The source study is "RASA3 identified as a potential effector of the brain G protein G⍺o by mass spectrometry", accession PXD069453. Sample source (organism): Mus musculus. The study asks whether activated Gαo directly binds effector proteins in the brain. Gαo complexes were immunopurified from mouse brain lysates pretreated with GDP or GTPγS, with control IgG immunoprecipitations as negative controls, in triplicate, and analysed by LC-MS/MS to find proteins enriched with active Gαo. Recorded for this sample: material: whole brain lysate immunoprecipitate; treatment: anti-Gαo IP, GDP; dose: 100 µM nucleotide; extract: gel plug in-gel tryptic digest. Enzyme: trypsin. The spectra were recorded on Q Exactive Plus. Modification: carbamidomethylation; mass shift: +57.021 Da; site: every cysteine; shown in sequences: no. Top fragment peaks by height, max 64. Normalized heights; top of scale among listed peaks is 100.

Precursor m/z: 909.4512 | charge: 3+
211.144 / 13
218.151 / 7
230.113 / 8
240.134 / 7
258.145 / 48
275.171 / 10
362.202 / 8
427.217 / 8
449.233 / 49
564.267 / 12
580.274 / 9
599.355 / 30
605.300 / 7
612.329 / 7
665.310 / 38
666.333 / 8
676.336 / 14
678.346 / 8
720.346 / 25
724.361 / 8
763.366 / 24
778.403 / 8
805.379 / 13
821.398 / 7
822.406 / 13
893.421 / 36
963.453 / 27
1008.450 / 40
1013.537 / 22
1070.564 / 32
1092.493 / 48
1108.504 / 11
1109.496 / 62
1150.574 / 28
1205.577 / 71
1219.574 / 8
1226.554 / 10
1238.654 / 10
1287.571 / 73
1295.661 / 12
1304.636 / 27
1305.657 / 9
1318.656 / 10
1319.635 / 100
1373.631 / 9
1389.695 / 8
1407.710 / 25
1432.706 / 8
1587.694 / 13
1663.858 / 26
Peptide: VGTPTDIHSEKELPITN(deam)DITDSSQK
Posterior probability: 0.99
Not ruled out: none
Calculated mass: 2725.3294 Da
Backbone bonds with an ion: 12 of 24
From protein: Ankyrin-2 (Ank2, Q8C8R3)
Residues: 2230-2254
Organism: Mus musculus
Precursor neutral mass: 2725.332 Da
Stretches of unproven order: V1-T3, P4-E12, P14-I15, Q24-K25
Ions assigned: internal-LP at 211.144; b3-H2O at 240.134; b3 at 258.145; y2 at 275.171; y3 at 362.202; internal-PTDI at 427.217; y4 at 449.233; y5 at 564.267; y6 at 665.310; y7 at 778.403; y8 at 893.421; y9 at 1008.450; y10 at 1109.496; y12 at 1319.635; b13-H2O at 1389.695; b13 at 1407.710; y13 at 1432.706